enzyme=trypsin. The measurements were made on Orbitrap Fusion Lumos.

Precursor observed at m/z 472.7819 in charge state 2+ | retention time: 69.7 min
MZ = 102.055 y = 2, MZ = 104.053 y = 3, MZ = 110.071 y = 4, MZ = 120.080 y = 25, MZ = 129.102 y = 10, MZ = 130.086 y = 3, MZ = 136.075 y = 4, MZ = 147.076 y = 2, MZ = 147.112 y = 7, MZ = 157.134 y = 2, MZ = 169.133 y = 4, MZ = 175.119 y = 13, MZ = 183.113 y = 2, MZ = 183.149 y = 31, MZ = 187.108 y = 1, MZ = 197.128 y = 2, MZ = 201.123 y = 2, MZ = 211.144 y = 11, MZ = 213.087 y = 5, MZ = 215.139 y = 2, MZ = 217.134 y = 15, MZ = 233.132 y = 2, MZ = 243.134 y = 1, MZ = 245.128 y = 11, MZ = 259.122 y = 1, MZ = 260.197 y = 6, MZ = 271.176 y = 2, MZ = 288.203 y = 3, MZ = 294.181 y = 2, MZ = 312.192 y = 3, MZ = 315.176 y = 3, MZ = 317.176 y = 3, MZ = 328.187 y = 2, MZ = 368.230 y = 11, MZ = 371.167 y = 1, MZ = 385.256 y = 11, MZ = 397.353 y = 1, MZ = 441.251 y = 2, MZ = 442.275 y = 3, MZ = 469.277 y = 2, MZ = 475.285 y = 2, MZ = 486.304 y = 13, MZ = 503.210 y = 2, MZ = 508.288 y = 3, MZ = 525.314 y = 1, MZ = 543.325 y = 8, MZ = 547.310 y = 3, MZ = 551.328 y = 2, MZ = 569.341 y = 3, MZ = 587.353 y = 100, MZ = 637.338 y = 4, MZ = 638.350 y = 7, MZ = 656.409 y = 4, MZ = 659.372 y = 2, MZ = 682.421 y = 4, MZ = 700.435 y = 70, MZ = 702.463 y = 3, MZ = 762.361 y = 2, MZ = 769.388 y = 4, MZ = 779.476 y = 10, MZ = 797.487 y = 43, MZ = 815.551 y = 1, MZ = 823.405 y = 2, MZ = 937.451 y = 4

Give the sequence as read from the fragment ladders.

The precursor at m/z 472.7819 with charge 2+ has a neutral mass of 943.549 Da.

Start at 19.018 (water plus a proton) and follow the y series from the C-terminus:
y1 175.119: +156.101 = R
y2 288.203: +113.084 = L/I
y3 385.256: +97.053 = P
y4 486.304: +101.048 = T
y5 587.353: +101.049 = T
y6 700.435: +113.082 = L/I
y7 797.487: +97.052 = P
The last y ion falls 147.07 short of MH+, which corresponds to F

Match = FPITTPLR, mass (calc.) = 943.549 Da. The masses do not tell L from I, so that choice is not read from the ladders.

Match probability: 0.99
Peak identities:
  175.119 y1 +R
  288.203 y2 +L
  385.256 y3 +P
  486.304 y4 +T
  587.353 y5 +T
  294.181 y5^2+
  700.435 y6 +I
  797.487 y7 +P
  245.128 b2 +FP
  271.176 y2-NH3
  368.230 y3-NH3
  469.277 y4-NH3
  569.341 y5-H2O
  682.421 y6-H2O
  779.476 y7-H2O
  441.251 b4-H2O
  217.134 a2
  183.149 internal-PI-CO
  197.128 internal-IT-H2O
  211.144 internal-PI
  215.139 internal-IT
  312.192 internal-PIT
  120.080 Imm-F